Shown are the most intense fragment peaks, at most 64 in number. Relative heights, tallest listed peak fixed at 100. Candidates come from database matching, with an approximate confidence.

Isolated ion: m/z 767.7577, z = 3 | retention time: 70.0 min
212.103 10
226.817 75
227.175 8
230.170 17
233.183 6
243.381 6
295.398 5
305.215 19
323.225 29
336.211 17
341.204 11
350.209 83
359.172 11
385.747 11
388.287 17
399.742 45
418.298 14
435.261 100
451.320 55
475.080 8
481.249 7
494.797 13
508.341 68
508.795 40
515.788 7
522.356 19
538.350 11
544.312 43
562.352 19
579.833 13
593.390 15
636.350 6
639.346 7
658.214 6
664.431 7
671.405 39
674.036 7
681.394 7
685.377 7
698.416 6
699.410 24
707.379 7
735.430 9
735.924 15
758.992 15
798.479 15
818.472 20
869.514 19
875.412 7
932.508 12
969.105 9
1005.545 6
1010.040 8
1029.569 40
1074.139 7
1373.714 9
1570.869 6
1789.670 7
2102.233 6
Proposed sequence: (tmtpro)-LGSHVAFAANPNFYGK(tmtpro), firm
Mods: a TMTpro tag on the N-terminus and a TMTpro tag on K16
Monoisotopic mass: 2300.2563 Da
Error: -2.2 ppm
Intensity explained: 63%
Protein match: ABC transporter, substrate binding protein (appA, Q6ML31)
Protein positions: 224-239
Neutral mass: 2300.251 Da
Residues the ladder does not order: G2-S3
Peaks accounted for:
NP internal 212.10
intact tag 305.22
b4-H2O^2+ 341.20
b4^2+ 350.21
PNF internal 359.17
b5^2+ 399.74
b1 418.30
b6^2+ 435.26
y1 451.32
y2 508.34
b7^2+ 508.80
b8^2+ 544.31
b3 562.35
b9^2+ 579.83
y3 671.41
b4-H2O 681.39
b11^2+ 685.38
b4 699.41
b5 798.48
y4 818.47
b6 869.51
y5 932.51
y6 1029.57

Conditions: Sampled organism(s): Bdellovibrio bacteriovorus HD100. Recorded for this sample: strain: HD100 and K-12 MG1655; material: cell pellet; genotype: wild type; medium: Ca/HEPES buffer. Digested with trypsin. Run on Orbitrap Fusion Lumos.